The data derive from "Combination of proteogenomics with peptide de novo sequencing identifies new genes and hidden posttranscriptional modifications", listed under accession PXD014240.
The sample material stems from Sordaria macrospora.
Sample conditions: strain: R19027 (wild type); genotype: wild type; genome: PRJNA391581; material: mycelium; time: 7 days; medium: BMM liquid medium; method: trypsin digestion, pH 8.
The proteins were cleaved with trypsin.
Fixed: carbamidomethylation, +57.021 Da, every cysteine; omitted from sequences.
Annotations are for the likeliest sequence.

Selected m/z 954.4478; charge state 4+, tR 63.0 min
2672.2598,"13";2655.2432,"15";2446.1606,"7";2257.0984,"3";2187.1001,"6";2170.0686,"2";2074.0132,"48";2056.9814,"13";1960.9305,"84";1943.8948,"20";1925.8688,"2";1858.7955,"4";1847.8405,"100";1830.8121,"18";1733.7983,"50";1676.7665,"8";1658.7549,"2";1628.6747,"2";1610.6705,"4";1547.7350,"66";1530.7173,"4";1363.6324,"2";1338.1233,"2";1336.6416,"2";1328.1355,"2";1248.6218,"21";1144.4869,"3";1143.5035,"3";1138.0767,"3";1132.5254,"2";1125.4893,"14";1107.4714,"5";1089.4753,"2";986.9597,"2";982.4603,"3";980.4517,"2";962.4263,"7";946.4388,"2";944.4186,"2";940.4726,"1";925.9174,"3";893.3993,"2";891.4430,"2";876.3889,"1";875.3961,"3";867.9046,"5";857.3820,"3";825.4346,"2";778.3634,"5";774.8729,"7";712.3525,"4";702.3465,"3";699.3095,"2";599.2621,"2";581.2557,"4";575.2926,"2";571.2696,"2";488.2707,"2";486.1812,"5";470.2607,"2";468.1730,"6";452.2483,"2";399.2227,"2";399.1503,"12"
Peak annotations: [(778.36, "y6"), (1248.62, "y11"), (1363.63, "y12"), (1547.74, "y14"), (1676.77, "y15"), (1733.80, "y16"), (1847.84, "y17"), (1960.93, "y18"), (2074.01, "y19"), (2187.10, "y20"), (2446.16, "y23"), (2672.26, "y25"), (1336.64, "y25 2+"), (891.44, "y25 3+"), (488.27, "b5"), (575.29, "b6"), (893.40, "b9"), (1143.50, "b11"), (1628.67, "b16"), (1132.53, "y10-NH3"), (1530.72, "y14-NH3"), (1658.75, "y15-H2O"), (1830.81, "y17-NH3"), (1943.89, "y18-NH3"), (2056.98, "y19-NH3"), (2170.07, "y20-NH3"), (2257.10, "y21-NH3"), (2655.24, "y25-NH3"), (1328.14, "y25-NH3 2+"), (399.22, "b4-H2O"), (470.26, "b5-H2O"), (875.40, "b9-H2O"), (962.43, "b10-H2O"), (1125.49, "b11-H2O"), (1610.67, "b16-H2O"), (399.15, "internal PEGD"), (486.18, "internal PEGDS"), (599.26, "internal PEGDSL")]
Best match: TLTTASCSASYPEGDSLLLNGEPSDVSGARPQACFR
Confidence: 0.90
Formula: C159H252N46O59S2
Precursor mass error: +1.2 ppm
Share of listed intensity explained: 88%
Backbone bonds with an ion: 15 of 35
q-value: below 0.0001
Source protein: Diphosphomevalonate decarboxylase (SMACR_03607, A0A8S8ZZ78)
Protein positions: 49-84
Protein's organism: Sordaria macrospora
Measured neutral mass: 3813.762 Da
Residues the ladder does not order: T1-A5, C7-A9, S10-Y11, P12-E13, G14-S16, P23-S24, V26-R30, P31-R36